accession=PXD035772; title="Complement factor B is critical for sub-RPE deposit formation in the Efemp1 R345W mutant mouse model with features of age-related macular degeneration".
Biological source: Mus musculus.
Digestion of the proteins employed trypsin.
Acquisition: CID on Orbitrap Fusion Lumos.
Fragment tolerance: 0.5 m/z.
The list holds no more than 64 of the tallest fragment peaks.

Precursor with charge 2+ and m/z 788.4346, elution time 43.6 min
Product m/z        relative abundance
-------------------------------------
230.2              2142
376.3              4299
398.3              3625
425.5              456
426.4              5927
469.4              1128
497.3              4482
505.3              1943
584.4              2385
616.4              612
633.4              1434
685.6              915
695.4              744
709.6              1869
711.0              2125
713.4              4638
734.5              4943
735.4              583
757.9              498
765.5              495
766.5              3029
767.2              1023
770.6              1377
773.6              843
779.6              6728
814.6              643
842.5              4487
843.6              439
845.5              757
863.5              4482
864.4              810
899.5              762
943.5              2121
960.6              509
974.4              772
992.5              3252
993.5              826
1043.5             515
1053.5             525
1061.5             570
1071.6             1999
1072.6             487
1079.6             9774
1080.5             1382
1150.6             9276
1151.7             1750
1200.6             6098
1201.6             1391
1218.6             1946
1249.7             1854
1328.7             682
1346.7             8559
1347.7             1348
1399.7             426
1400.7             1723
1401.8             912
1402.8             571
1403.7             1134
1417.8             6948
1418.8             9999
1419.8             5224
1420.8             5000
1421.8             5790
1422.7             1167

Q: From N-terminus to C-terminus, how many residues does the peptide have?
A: It has 10 residues.

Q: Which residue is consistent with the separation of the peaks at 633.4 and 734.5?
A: The step is 101.1; threonine (T) has residue mass 101.0 and matches it.

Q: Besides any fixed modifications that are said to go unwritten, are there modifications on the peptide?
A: Yes; a TMT 6/10/11-plex tag on the N-terminus and a TMT 6/10/11-plex tag on K10.

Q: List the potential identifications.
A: [+229.1629]-PVASEETQEK[+229.1629]
Estimated confidence: very strong

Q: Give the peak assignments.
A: 1079.6 is y7, 1150.6 is y8, 779.6 is p-H2O++, 1200.6 is b9, 426.4 is b2, 734.5 is y4, 713.4 is b5, 842.5 is b6, 497.3 is b3, 863.5 is y5, 376.3 is y1, 398.3 is a2, 992.5 is y6, 584.4 is b4, 943.5 is b7, 1071.6 is b8, 505.3 is y2, 1249.7 is y9, 1151.7 is y8 M+1, 633.4 is y3, 1201.6 is b9 M+1, 1080.5 is y7 M+1, 469.4 is a3, 993.5 is y6 M+1, 864.4 is y5 M+1, 974.4 is y6-H2O, 845.5 is y5-H2O, 695.4 is b5-H2O, 814.6 is a6, 735.4 is y4 M+1, 1061.5 is y7-H2O, 1053.5 is b8-H2O, 1043.5 is a8, 1072.6 is b8 M+1, 843.6 is b6 M+1